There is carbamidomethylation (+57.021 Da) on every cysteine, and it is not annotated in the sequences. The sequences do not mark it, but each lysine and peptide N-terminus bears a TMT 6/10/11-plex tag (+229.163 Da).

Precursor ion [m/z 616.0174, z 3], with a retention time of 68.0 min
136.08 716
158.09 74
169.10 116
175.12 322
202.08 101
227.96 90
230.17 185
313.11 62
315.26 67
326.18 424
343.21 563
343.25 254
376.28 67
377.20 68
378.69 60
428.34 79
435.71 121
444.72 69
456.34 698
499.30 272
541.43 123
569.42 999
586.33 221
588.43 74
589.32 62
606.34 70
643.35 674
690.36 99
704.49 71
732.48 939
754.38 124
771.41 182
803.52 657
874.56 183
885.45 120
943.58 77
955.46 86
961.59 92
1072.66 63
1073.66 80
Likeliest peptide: LLIYAASNQGSGVPAR
Match confidence: 0.99
PTMs: only the fixed ones | Chemical formula: C79[13C]4H137N22[15N]O24 | Calculated mass: 1845.0311 Da | Precursor mass error: -0.4 ppm | Explained intensity: 90% | Bond coverage: 13 of 15 | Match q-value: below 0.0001 | Order not fixed by the main ion series: G12-V13, P14-A15
Peak annotations: {"175.12": "y1", "343.21": "y3", "499.30": "y5", "586.33": "y6", "643.35": "y7", "771.41": "y8", "885.45": "y9", "343.25": "b1", "456.34": "b2", "569.42": "b3", "732.48": "b4", "803.52": "b5", "874.56": "b6", "961.59": "b7", "158.09": "y1-NH3", "326.18": "y3-NH3", "754.38": "y8-NH3", "377.20": "y8-H2O++", "955.46": "y10-NH3", "943.58": "b7-H2O", "315.26": "a1", "428.34": "a2", "541.43": "a3", "704.49": "a4", "169.10": "int PA", "202.08": "int SN", "136.08": "imm. Y", "230.17": "intact tag"}

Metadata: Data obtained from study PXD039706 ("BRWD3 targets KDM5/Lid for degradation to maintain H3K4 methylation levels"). In terms of species, the sample is from Drosophila melanogaster. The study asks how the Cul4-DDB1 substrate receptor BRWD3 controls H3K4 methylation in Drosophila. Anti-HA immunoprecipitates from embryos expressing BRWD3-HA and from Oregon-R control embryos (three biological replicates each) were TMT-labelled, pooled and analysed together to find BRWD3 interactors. Experimental condition: material: embryos; time: 18-24 h after egg laying; extract: anti-HA immunoprecipitation; mixed conditions: BRWD3-HA IP and Oregon-R control IP, 3 replicates each. Digestion: trypsin. Instrument: Orbitrap Fusion (fragmentation by HCD).